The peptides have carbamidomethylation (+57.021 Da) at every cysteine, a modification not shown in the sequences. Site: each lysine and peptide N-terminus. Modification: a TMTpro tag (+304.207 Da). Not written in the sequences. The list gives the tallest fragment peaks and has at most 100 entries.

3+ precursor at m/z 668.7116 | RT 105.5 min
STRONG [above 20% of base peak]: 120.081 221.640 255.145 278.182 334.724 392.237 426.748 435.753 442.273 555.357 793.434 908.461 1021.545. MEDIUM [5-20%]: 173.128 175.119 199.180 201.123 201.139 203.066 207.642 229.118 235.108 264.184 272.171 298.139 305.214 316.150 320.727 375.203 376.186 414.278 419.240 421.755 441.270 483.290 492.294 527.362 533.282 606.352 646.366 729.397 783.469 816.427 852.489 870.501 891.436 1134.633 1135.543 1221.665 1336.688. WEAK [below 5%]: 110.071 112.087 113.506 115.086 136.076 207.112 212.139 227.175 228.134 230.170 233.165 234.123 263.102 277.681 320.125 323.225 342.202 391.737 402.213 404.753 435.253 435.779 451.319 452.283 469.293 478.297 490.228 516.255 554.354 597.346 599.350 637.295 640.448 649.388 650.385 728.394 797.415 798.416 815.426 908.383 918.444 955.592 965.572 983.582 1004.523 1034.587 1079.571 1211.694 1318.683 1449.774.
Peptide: HLIDSLIDFLNFPR
ID confidence: firm
Formula: C88[13C]7H147N21[15N]2O24 | Theoretical neutral mass: 2003.1165 Da | Precursor mass error: -1.8 ppm | Explained intensity: 84% | Protein's organism: Homo sapiens | Precursor neutral mass: 2003.113 Da | Stretches of unproven order: none
Identified fragments:
mz,ion
442.273,b1+
908.461,y7+
793.434,y6+
392.237,b4++
555.357,b2+
1021.545,y8+
426.748,b5-H2O++
278.182,b2++
120.081,F immonium
435.753,b5++
221.640,b1++
255.145,y2-NH3+
334.724,b3++
646.366,y5+
1336.688,y11+
533.282,y4+
272.171,y2+
1221.665,y10+
852.489,b5-H2O+
483.290,b6-H2O++
414.278,a1+
870.501,b5+
201.123,internal-SL
783.469,b4+
606.352,b8++
175.119,y1+
305.214,whole tag
419.240,y3+
1134.633,y9+
229.118,internal-ID
527.362,a2+
199.180,internal-LI-CO
298.139,internal-IDS-H2O
316.150,internal-IDS
891.436,y7-NH3+
203.066,internal-DS
235.108,internal-DF-CO
173.128,internal-SL-CO
492.294,b6++
375.203,internal-FLN
376.186,internal-IDF
965.572,b6-H2O+
983.582,b6+
263.102,internal-DF
228.134,internal-LN
490.228,internal-DFLN
516.255,y4-NH3+
342.202,internal-LID
227.175,internal-LI
402.213,y3-NH3+
955.592,a6+
1211.694,b8+
597.346,b8-H2O++
1449.774,y12+
1318.683,y11-H2O+
1004.523,y8-NH3+
112.087,R-NH3 immonium
110.071,H immonium
640.448,a3+

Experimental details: The sample under study is from Homo sapiens. The peptides result from digestion with trypsin. Peptides were fragmented with HCD and the spectra were recorded on Orbitrap Exploris 480.